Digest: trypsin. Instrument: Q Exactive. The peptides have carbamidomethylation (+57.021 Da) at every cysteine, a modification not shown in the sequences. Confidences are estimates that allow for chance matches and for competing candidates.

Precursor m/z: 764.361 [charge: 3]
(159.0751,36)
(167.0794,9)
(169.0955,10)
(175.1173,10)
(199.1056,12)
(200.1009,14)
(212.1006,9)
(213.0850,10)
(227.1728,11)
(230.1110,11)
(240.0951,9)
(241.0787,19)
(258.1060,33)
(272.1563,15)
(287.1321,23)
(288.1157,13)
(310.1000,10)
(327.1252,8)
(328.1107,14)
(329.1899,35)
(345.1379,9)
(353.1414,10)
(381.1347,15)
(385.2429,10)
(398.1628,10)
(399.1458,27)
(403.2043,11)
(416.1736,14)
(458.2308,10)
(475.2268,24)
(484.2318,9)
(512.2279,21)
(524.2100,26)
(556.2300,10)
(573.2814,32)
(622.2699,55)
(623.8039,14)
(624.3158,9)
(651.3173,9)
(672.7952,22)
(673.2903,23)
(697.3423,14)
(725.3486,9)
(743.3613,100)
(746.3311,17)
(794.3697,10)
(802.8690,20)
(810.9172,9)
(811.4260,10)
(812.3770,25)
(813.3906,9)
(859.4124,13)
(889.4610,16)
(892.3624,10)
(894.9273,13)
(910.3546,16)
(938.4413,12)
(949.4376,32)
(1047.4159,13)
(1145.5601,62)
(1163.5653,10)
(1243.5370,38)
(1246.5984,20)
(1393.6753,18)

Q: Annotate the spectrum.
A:
y7+	743.3613
y11-H3PO4+	1145.5601
y11++	622.2699
y11+	1243.5370
b2+	159.0751
y3+	329.1899
internal QE	258.1060
y9-H3PO4+	949.4376
y11-H3PO4++	573.2814
b4-NH3+	399.1458
y9++	524.2100
y8-H3PO4+	812.3770
y9-H3PO4++	475.2268
b3+	287.1321
y12++	672.7952
y14++	802.8690
y12-H3PO4+	1246.5984
y13-H3PO4+	1393.6753
y13++	746.3311
y17-H3PO4++	889.4610
y8+	910.3546
internal SAL	272.1563
b4+	416.1736
internal AQ	200.1009
y12-H3PO4++	623.8039
y13-H3PO4++	697.3423
y9+	1047.4159
y16++	894.9273
internal ESA	288.1157
y15++	859.4124
y17++	938.4413
internal TP	199.1056
internal QE-CO	230.1110
internal LL	227.1728
b4-H2O+	398.1628
y4+	458.2308
y1+	175.1173
b6-H2O+	556.2300
internal SALL	385.2429
internal QE-H2O	240.0951
internal QES	345.1379
y7-H2O+	725.3486
internal QES-H2O	327.1252

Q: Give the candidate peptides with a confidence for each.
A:
1. SAQESALLFTPVHS[Phospho]PSTEGPR 98%

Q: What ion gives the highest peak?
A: Ion y7+ is the peak at m/z 743.3613: the last 7 residues (PSTEGPR), charge 1+.